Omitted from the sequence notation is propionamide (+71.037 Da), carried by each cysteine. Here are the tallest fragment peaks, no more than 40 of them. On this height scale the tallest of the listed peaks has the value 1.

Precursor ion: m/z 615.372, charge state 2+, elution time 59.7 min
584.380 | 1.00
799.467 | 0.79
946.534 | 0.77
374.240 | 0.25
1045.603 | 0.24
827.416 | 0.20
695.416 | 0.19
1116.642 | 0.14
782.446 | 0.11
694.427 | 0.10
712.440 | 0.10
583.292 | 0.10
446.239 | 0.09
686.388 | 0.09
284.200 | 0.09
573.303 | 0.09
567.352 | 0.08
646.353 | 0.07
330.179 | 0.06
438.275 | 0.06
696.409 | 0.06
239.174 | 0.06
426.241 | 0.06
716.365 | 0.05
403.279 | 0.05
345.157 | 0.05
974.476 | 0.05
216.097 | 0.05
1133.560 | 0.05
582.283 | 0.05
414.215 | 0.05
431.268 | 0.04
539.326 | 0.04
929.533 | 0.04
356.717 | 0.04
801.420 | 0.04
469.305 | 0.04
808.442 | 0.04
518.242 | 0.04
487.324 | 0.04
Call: LAVFSQPIINK, 99%
Molecular formula: C58H96N14O15
Theoretical neutral mass: 1228.7180 Da
Matched intensity: 72%
Bond coverage: 8 of 10
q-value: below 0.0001
From protein: Ryanodine receptor 2 (RYR2, Q92736)
Location: 3299-3309
Measured neutral mass: 1228.729 Da
Fragment assignments: 374.240 (y3+) | 487.324 (y4+) | 584.380 (y5+) | 712.440 (y6+) | 356.717 (y6++) | 799.467 (y7+) | 946.534 (y8+) | 1045.603 (y9+) | 1116.642 (y10+) | 284.200 (b3+) | 431.268 (b4+) | 646.353 (b6+) | 567.352 (y5-NH3+) | 695.416 (y6-NH3+) | 782.446 (y7-NH3+) | 216.097 (int SQ)

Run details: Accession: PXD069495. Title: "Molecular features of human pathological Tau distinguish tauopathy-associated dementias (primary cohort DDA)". Biological source: Homo sapiens. The sample: material: cerebral cortex; clinical group: chronic traumatic encephalopathy; extract: sarkosyl-insoluble fraction. The protease here was trypsin. The measurements were made on timsTOF Pro.